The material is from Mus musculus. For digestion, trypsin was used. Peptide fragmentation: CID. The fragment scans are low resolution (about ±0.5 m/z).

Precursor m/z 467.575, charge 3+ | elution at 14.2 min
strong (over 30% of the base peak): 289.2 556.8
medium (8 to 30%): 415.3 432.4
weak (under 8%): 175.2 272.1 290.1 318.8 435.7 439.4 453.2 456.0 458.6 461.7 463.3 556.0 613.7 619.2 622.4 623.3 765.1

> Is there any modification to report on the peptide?
Yes. Present: a TMT 6/10/11-plex tag on the N-terminus.

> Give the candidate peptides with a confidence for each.
[TMT6plex]-YSRPYTDNR (near certain, 98%)

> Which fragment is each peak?
556.8  b7++
289.2  y2
272.1  y2-NH3
318.8  b3++
613.7  b8++

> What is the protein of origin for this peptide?
Histone-lysine N-methyltransferase SETD2 (Setd2, E9Q5F9), residues 447 to 455.

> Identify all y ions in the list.
y2.